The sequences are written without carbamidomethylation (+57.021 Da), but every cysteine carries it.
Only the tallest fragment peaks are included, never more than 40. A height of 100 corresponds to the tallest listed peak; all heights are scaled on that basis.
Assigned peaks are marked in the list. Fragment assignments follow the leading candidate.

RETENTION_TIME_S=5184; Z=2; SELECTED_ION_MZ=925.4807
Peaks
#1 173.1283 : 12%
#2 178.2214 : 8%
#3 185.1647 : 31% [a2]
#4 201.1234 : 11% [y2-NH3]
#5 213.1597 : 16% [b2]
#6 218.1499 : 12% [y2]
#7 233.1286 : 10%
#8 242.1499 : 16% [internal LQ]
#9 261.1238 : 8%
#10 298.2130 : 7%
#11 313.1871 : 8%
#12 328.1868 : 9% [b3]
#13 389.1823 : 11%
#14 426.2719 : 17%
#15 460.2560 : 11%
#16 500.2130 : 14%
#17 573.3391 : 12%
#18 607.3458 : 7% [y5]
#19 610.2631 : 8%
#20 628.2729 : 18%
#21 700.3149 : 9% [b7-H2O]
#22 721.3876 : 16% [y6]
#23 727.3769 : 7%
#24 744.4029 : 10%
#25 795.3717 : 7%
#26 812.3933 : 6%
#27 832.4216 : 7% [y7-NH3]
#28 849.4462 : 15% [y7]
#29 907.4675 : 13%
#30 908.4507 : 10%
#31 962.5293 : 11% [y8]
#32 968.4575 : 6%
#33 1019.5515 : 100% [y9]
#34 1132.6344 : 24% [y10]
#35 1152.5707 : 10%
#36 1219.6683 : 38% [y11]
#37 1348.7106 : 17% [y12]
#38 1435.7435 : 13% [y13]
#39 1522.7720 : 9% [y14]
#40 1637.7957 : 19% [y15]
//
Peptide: VLDSSESIGLQNFEIAK (99%)
Calculated mass: 1848.9469 Da
Error: -0.0 ppm
Matched intensity: 64%
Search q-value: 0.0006
From protein: Collagen alpha-1(VI) chain (COL6A1, P12109)
Observed mass: 1848.947 Da
Cleavage: one end was not made by the enzyme
Residues whose order the peaks leave open: V1-L2, F13-I15, A16-K17

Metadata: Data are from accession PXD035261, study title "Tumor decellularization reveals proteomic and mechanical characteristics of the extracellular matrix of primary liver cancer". Sample organism: Homo sapiens. Decellularized ECM scaffolds homogenized, reduced (DTT), alkylated (CAA), deglycosylated (PNGase F), trypsin digested in SDC, C18 stage-tip desalted; nanoLC-MS/MS on ReproSil C18, 90 min gradient, Orbitrap Fusion Lumos, positive mode, DDA with HCD. Digestion protease: trypsin. Spectra were recorded on Orbitrap Fusion Lumos using HCD fragmentation.